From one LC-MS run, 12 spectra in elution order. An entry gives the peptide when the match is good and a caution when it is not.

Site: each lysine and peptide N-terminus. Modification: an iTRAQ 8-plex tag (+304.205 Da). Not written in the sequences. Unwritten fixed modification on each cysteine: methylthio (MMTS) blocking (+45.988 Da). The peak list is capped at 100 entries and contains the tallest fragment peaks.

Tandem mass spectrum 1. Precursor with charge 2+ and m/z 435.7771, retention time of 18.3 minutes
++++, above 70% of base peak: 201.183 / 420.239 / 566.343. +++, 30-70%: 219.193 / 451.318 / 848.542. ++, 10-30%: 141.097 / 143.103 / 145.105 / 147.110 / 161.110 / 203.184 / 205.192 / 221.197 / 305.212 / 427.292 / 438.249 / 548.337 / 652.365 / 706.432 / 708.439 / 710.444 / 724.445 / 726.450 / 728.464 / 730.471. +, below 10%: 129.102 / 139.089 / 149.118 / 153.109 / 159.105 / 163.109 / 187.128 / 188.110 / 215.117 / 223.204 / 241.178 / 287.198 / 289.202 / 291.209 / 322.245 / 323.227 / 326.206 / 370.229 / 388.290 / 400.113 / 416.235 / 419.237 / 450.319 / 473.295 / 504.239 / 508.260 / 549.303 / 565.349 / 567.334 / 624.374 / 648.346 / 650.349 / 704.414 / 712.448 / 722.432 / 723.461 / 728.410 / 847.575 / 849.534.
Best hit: no reliable match

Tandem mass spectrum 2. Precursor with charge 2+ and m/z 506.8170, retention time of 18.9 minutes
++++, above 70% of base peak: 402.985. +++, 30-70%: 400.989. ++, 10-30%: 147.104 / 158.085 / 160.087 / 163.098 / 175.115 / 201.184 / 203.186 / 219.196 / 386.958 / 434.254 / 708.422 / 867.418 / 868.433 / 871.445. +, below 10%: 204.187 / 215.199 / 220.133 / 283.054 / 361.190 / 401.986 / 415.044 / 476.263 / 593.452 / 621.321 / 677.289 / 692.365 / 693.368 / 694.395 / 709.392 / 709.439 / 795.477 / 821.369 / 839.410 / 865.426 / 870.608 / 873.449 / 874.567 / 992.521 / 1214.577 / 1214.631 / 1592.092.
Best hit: unassigned

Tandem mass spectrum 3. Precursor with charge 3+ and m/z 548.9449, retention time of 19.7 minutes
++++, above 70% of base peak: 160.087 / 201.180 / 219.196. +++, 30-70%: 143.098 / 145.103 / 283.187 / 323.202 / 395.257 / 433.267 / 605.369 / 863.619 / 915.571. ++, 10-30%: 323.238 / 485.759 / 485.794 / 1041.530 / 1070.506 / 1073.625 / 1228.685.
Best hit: unassigned

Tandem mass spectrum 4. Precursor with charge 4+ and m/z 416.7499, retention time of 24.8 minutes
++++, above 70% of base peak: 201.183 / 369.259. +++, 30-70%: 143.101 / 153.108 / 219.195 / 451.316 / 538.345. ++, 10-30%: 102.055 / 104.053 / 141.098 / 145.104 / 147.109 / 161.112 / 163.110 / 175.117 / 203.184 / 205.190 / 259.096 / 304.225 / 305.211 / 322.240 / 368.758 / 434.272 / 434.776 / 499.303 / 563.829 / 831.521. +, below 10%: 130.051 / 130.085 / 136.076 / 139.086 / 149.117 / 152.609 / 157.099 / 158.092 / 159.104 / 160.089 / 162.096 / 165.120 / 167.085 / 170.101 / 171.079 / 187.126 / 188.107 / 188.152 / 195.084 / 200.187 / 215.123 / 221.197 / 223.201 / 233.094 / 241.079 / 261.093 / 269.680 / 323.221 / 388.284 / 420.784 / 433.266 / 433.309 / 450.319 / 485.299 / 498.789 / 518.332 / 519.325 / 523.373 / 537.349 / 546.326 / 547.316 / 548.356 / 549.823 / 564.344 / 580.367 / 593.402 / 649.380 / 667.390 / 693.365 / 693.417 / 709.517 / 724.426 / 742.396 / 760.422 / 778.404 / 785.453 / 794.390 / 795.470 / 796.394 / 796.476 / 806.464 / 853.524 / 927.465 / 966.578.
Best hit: unidentified

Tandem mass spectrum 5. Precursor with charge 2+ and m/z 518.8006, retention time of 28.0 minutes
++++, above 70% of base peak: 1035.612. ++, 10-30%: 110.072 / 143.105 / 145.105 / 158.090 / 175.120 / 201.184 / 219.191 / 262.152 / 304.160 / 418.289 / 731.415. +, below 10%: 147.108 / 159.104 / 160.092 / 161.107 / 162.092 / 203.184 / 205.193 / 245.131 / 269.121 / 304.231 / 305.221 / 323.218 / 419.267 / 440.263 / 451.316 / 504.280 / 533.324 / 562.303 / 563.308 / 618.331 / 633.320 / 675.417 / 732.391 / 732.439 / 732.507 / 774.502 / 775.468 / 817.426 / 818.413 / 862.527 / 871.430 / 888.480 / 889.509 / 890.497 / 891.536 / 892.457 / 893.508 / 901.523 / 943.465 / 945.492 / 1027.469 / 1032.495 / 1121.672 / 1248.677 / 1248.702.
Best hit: no confident match

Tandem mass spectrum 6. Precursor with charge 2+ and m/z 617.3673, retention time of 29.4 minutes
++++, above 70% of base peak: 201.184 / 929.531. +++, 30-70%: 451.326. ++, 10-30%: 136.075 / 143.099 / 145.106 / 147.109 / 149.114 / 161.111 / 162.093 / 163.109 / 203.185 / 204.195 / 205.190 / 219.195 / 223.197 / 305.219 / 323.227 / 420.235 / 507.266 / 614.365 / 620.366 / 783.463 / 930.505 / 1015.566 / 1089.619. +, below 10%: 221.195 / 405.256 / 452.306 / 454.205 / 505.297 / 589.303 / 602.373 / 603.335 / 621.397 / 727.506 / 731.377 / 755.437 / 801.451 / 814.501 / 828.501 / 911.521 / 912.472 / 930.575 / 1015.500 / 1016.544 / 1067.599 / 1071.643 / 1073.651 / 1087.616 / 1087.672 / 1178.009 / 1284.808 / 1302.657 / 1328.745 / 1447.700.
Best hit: unknown

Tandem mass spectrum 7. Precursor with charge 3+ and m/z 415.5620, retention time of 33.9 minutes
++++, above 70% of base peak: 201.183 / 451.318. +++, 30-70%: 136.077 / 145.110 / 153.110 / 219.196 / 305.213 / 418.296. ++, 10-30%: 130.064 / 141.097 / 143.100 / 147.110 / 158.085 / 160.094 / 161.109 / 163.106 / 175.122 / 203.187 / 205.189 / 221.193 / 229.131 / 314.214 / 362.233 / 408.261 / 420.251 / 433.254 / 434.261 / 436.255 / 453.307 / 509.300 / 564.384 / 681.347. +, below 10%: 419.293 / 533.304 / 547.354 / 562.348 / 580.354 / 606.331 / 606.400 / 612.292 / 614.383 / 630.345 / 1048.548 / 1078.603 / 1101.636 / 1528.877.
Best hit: unassigned

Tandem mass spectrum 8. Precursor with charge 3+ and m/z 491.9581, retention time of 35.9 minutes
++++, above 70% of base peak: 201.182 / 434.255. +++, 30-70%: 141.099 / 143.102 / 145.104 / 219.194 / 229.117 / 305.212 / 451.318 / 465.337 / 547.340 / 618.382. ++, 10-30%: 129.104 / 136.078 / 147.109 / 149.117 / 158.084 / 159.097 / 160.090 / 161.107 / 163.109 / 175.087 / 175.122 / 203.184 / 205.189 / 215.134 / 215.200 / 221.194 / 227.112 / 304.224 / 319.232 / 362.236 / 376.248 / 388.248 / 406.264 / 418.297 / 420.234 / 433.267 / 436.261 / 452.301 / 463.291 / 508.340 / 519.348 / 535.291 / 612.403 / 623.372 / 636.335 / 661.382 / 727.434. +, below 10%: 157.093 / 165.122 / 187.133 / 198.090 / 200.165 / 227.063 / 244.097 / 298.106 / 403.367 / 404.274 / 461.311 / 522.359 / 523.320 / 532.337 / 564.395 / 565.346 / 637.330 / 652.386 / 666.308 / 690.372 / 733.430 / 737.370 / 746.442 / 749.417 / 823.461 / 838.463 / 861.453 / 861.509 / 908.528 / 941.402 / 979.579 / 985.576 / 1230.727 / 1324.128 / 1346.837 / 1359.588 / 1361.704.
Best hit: none found

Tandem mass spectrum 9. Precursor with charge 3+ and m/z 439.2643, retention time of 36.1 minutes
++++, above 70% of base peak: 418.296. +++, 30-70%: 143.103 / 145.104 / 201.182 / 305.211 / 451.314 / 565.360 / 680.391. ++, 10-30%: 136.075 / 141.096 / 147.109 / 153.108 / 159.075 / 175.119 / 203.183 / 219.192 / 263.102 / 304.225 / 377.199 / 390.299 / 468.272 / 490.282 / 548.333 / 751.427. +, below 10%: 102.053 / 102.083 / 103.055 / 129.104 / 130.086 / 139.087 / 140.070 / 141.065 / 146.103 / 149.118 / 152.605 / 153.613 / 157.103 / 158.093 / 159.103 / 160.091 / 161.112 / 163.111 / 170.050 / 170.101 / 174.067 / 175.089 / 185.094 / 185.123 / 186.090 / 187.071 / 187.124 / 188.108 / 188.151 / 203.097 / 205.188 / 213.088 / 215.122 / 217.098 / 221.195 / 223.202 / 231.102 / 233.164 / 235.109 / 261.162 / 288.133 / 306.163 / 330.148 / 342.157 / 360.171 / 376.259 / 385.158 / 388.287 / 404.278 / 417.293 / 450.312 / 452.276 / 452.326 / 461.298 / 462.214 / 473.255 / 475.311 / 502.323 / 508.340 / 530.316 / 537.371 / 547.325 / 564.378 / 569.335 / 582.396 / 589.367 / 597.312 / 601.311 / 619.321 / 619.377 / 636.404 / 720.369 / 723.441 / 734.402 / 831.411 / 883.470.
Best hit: no reliable match

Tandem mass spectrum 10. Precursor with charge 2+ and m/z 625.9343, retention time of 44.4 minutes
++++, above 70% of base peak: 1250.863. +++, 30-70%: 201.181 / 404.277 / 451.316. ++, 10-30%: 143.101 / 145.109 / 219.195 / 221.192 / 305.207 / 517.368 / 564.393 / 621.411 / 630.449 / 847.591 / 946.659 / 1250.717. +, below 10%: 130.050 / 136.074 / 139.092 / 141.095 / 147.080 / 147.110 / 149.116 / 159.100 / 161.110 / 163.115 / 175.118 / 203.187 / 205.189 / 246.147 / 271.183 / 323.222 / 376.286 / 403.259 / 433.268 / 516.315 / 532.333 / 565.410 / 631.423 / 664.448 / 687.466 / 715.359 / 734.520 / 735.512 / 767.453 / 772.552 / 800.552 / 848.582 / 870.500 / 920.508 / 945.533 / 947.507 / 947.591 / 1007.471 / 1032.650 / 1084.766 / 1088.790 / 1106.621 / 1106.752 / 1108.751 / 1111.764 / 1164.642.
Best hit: no reliable match

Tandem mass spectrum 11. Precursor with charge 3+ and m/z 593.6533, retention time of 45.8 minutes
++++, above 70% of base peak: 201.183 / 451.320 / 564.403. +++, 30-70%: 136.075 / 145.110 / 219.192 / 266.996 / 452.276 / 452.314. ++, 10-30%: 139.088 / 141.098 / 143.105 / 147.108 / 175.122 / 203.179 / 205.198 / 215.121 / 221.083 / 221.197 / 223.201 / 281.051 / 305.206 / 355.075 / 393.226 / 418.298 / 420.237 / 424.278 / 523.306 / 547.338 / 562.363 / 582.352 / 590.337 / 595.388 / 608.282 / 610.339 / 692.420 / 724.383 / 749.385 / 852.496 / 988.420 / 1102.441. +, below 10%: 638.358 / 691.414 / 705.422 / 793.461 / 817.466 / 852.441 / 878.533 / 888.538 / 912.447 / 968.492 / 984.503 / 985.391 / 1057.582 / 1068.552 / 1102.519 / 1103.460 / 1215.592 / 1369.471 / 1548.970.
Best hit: FASGGCDNLIK
Assignment confidence: 90%
Theoretical neutral mass: 1777.9316 Da
Species: Homo sapiens
Fragment annotation: 451.320 -> y(1), 564.403 -> y(2), 452.276 -> b(1), 523.306 -> b(2), 610.339 -> b(3), 724.383 -> b(5), 988.420 -> b(7), 1102.441 -> b(8), 888.538 -> y(5)-18, 424.278 -> a(1), 582.352 -> a(3)

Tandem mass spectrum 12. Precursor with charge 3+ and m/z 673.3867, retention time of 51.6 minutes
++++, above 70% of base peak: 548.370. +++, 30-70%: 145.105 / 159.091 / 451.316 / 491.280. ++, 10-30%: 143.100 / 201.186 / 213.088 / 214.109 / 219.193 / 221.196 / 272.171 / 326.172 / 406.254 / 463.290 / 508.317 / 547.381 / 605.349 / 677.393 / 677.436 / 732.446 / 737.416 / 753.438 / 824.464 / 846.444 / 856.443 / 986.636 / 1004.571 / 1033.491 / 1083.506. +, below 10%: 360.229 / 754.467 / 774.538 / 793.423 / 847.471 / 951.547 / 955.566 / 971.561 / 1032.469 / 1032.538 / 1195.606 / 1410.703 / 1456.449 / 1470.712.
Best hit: GELQNWPDLLPK
Assignment confidence: 65%
Fragment annotation: 451.316 -> y(1), 548.370 -> y(2), 774.538 -> y(4), 491.280 -> b(2), 1032.538 -> b(6), 463.290 -> a(2), 326.172 -> int(PDL), 159.091 -> imm. W

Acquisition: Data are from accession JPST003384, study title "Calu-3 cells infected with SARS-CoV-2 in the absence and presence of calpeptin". Species sampled: Homo sapiens. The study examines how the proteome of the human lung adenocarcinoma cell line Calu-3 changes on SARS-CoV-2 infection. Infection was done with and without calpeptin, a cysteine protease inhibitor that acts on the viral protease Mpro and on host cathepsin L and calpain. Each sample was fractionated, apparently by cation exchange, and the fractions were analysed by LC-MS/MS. Conditions of this sample: strain: Calu-3; material: cells. Digestion: trypsin. The spectra were recorded on TripleTOF 5600.